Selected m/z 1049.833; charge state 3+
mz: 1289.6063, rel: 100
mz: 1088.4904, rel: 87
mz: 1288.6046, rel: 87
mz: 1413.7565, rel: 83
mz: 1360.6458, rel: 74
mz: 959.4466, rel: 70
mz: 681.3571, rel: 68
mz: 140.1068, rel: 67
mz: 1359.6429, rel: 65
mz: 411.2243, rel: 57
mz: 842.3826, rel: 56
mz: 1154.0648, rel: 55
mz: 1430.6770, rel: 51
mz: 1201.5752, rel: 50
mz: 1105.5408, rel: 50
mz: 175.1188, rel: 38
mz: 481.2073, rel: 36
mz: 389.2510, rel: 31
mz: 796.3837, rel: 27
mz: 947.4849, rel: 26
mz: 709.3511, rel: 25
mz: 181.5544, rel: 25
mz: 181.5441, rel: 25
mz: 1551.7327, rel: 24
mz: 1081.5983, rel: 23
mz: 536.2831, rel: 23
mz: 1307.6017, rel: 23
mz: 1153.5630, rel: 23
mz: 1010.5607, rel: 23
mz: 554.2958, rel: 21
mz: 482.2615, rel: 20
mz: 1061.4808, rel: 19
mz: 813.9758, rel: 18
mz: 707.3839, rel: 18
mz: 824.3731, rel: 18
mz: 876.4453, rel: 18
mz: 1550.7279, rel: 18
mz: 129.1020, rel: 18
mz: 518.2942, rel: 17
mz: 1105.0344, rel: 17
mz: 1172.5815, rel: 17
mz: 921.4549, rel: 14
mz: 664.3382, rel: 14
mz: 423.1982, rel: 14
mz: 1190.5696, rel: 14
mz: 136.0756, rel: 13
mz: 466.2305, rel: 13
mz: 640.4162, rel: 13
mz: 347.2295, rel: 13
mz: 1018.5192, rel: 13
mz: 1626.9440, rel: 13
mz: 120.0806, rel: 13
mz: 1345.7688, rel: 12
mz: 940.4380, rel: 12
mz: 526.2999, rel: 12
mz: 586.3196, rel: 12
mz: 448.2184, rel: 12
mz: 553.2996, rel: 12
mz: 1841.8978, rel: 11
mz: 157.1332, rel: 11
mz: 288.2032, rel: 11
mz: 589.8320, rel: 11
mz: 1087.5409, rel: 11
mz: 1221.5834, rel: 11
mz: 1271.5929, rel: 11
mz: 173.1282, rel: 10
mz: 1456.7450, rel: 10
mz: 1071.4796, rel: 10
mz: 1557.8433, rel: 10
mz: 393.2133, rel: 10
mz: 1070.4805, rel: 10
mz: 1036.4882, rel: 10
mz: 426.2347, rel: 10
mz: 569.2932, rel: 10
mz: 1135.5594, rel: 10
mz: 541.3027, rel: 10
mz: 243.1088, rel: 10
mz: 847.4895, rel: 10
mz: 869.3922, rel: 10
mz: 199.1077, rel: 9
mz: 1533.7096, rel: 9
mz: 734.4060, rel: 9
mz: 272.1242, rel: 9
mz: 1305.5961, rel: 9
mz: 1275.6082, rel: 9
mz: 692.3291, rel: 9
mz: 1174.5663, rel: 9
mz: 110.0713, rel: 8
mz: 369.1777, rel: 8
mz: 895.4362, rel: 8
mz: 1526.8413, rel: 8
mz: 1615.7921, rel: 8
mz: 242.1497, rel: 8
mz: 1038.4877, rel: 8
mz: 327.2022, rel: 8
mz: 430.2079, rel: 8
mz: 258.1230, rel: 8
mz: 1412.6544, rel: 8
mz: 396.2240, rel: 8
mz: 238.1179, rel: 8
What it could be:
1) AGGGPTLQC[Carbamidomethyl]PPPSSPEK[Propionyl]AASLEYDYETIR	good
Formula: C137H211N35O48S | Calculated mass: 3146.4866 Da | Backbone bonds with an ion: 19 of 28 | Source protein: Membrane-bound acylglycerophosphatidylinositol O-acyltransferase MBOAT7 (MBOAT7, Q96N66) | Residues: 272-300
Annotated peaks: y1 = 175.1188 | y2 = 288.2032 | y3 = 389.2510 | y4 = 518.2942 | y5 = 681.3571 | y6 = 796.3837 | y7 = 959.4466 | y8 = 1088.4904 | y9 = 1201.5752 | y10 = 1288.6046 | y11 = 1359.6429 | y12 = 1430.6770 | y19^2 = 1105.0344 | y20^2 = 1153.5630 | b4 = 243.1088 | b7 = 554.2958 | b9 = 842.3826 | b11 = 1036.4882 | b14 = 1307.6017 | b16 = 1533.7096 | y8-H2O = 1070.4805 | b6-H2O = 423.1982 | b7-H2O = 536.2831 | b8-H2O = 664.3382 | b9-H2O = 824.3731 | b14-H2O = 1289.6063 | b19-H2O = 1841.8978 | b19-H2O^2 = 921.4549 | a7 = 526.2999 | int. PT = 199.1077 | int. LQ = 242.1497 | int. PSS = 272.1242 | int. K[Propionyl]AA = 327.2022 | int. PPSS = 369.1777 | int. PEK[Propionyl]-H2O = 393.2133 | int. PEK[Propionyl] = 411.2243 | int. PPPSS = 466.2305 | int. PEK[Propionyl]A = 482.2615 | int. PEK[Propionyl]AA = 553.2996 | Y immonium = 136.0756 | y8-H2O isotope = 1071.4796 | y20^2 isotope = 1154.0648 | y11 isotope = 1360.6458

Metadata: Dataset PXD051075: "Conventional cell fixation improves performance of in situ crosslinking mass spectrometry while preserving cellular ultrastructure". The study covers Escherichia coli and Homo sapiens. Recorded for this sample: strain: A549; material: cells; treatment: no fixation; dose: 1 mM labeling reagent; time: 30 min labeling; medium: Ham's F-12K with 10% FBS. Proteins were digested with trypsin. Recorded with HCD fragmentation (instrument: Orbitrap Eclipse).